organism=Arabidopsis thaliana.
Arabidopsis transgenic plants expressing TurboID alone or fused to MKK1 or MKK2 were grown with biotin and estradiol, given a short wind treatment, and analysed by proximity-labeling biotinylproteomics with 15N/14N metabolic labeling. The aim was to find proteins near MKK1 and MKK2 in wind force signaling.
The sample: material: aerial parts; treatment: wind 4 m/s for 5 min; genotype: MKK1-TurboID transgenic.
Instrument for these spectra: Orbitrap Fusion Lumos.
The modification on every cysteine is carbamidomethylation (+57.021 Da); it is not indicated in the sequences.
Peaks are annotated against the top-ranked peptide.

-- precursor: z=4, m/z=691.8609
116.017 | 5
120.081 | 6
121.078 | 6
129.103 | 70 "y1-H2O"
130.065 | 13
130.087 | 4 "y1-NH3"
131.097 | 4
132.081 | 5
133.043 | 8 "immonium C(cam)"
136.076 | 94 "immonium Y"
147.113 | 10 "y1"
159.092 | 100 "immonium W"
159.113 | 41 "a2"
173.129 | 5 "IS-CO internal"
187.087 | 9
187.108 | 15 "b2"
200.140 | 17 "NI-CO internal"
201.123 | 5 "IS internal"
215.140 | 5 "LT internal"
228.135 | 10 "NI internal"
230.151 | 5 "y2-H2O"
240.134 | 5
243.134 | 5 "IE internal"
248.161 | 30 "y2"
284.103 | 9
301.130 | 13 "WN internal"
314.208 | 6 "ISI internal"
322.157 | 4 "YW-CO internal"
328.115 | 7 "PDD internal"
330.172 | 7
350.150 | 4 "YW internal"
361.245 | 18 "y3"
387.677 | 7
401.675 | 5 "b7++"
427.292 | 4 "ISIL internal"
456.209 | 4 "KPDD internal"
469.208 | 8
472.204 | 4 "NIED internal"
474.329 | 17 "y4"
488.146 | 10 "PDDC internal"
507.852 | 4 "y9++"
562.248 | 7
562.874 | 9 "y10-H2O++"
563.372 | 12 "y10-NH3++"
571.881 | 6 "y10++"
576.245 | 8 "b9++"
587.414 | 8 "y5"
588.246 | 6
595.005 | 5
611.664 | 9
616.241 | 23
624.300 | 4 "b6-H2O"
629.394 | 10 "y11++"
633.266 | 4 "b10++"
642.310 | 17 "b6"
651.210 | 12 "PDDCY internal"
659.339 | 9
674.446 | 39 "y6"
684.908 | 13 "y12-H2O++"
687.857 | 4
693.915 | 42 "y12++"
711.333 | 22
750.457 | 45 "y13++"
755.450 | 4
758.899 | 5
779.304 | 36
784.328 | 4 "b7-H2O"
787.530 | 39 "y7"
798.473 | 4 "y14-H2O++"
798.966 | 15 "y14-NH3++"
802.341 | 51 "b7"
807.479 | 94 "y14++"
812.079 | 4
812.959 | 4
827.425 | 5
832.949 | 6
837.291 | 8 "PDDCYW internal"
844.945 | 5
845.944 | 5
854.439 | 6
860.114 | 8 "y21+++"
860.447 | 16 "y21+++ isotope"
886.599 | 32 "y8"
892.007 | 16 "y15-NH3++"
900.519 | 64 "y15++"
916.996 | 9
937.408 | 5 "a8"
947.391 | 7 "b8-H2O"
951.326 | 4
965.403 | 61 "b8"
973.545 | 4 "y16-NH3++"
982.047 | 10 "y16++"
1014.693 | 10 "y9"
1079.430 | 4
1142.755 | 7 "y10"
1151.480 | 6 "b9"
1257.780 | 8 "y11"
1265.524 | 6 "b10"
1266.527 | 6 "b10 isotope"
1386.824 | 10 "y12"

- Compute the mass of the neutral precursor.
  The calculation (m/z − 1.00728) × 4 returns 2763.414 Da.

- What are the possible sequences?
  SVKPDDCYWNIEDQKVISILLTK (very high, 99%)

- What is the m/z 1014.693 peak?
  The m/z 1014.693 peak is y9, meaning the last 9 residues (KVISILLTK), charge 1+.

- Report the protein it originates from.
  Protein BOBBER 1 (BOB1, Q9LV09), residues 198 to 220.